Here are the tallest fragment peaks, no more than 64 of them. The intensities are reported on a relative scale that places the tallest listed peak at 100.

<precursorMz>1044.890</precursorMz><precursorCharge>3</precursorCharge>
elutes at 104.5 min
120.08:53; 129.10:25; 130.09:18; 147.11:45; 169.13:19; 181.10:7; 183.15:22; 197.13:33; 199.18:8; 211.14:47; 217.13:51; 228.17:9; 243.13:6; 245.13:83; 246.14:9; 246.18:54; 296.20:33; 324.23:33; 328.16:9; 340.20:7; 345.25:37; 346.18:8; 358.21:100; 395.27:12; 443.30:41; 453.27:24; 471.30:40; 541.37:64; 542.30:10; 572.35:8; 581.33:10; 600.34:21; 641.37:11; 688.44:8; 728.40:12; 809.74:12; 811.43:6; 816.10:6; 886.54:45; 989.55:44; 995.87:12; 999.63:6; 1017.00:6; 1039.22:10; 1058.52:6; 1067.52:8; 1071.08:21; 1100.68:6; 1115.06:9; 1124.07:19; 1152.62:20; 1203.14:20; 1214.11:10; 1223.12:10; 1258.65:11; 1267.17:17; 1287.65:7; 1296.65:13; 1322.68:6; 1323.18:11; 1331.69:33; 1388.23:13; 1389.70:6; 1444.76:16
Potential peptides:
1. FPLIEQTYYPNHREMLTLPTFPVVVK | 0.99
PTMs: none | Elemental formula: C149H226N34O38S | Bond coverage: 17 of 25 | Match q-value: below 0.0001 | Protein's organism: Mus musculus | Precursor neutral mass: 3131.648 Da | Order not shown by the fragments: P10-L16, P19-T20, P22-V23
Ion assignments: F immonium = 120.08, y1-H2O = 129.10, y1-NH3 = 130.09, y1 = 147.11, internal PV-CO = 169.13, internal PL-CO = 183.15, internal PV = 197.13, internal PL = 211.14, a2 = 217.13, y2-H2O = 228.17, internal IE = 243.13, b2 = 245.13, y2 = 246.18, internal PVV = 296.20, internal PLI = 324.23, internal PTF-H2O = 328.16, b3-H2O = 340.20, y3 = 345.25, internal PTF = 346.18, b3 = 358.21, internal PVVV = 395.27, a4 = 443.30, internal PLIE = 453.27, b4 = 471.30, y5 = 541.37, internal PTFPV = 542.30, a5 = 572.35, internal PLIEQ = 581.33, b5 = 600.34, internal PTFPVV = 641.37, y6 = 688.44, b6 = 728.40, b7-H2O = 811.43, y8 = 886.54, y17++ = 989.55, y25+++ = 995.87, y9 = 999.63, b16++ = 1017.00, parent-NH3+++ = 1039.22, b17-H2O++ = 1058.52, b17++ = 1067.52, y18++ = 1071.08, y10 = 1100.68, b18-H2O++ = 1115.06, b18++ = 1124.07, y19++ = 1152.62, y20++ = 1203.14, b20-H2O++ = 1214.11, b20++ = 1223.12, y21-NH3++ = 1258.65, y21++ = 1267.17, b21-H2O++ = 1287.65, b21++ = 1296.65, y22-H2O++ = 1322.68, y22-NH3++ = 1323.18, y22++ = 1331.69, y23++ = 1388.23, y24++ = 1444.76

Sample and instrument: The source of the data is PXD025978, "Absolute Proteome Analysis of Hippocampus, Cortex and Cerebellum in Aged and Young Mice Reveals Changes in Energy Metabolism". Organism of origin: Mus musculus. Sample conditions: strain: C57BL/10J; extract: SDS lysate, MED FASP LysC and trypsin digest. Proteins were subjected to digestion with trypsin. The instrument was Q Exactive HF, and the fragmentation method was HCD.